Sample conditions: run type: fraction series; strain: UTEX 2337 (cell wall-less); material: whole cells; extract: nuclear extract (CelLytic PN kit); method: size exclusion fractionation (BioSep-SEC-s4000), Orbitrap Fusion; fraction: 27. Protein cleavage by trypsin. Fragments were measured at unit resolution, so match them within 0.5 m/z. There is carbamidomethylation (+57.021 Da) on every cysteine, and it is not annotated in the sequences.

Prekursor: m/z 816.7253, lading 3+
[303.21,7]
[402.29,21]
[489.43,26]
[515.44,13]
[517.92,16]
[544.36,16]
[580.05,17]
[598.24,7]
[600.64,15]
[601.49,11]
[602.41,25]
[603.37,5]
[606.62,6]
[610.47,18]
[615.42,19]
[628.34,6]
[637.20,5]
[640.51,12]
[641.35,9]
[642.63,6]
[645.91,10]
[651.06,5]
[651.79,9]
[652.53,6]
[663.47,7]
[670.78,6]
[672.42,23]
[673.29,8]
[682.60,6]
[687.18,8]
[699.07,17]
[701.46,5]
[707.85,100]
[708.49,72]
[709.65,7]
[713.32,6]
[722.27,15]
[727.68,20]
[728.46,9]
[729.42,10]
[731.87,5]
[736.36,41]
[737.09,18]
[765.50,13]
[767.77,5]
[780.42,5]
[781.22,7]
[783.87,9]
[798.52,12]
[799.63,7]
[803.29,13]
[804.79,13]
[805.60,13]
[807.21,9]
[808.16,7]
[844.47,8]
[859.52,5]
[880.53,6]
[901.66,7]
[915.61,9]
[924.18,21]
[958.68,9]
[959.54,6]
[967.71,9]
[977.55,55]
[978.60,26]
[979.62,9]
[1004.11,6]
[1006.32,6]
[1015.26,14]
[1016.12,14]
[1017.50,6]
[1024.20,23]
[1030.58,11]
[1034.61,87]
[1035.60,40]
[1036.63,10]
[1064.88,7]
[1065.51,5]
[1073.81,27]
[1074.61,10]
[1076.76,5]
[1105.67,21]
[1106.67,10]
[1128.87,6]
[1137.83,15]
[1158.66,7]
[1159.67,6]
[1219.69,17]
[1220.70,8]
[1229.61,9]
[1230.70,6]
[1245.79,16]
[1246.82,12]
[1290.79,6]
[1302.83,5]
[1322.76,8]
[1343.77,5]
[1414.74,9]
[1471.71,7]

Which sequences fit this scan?
RAAAEVMDGEGAANAGPDYSIVQR
Confidence: very strong

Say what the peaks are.
303.21 y2, 402.29 y3, 515.44 y4, 602.41 y5, 765.50 y6, 880.53 y7, 977.55 y8, 489.43 y8^2+, 1034.61 y9, 517.92 y9^2+, 1105.67 y10, 1219.69 y11, 610.47 y11^2+, 1290.79 y12, 645.91 y12^2+, 803.29 y16^2+, 598.24 b6, 729.42 b7, 844.47 b8, 1030.58 b10, 544.36 b11^2+, 1158.66 b12, 580.05 b12^2+, 1229.61 b13, 615.42 b13^2+, 1414.74 b15, 707.85 b15^2+, 1471.71 b16, 736.36 b16^2+, 924.18 b19^2+, 967.71 b20^2+, 1024.20 b21^2+, 1073.81 b22^2+, 663.47 b14-H2O^2+, 699.07 b15-H2O^2+, 958.68 b20-H2O^2+, 1015.26 b21-H2O^2+, 672.42 b14^2+ or y13-H2O^2+, 1137.83 b23^2+ or y23-H2O^2+, 603.37 y5 M+1, 978.60 y8 M+1, 1035.60 y9 M+1, 1106.67 y10 M+1, 1159.67 b12 M+1, 1220.70 y11 M+1, 1230.70 b13 M+1

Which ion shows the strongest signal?
m/z 707.85, ion b15^2+, the first 15 residues (RAAAEVMDGEGAANA), charge 2+.

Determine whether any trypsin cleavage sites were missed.
Cleavage did not occur after R1; the total is 1.

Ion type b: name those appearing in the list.
b6, b7, b8, b10, b11, b12, b13, b15, b16, b19, b20, b21 and b22.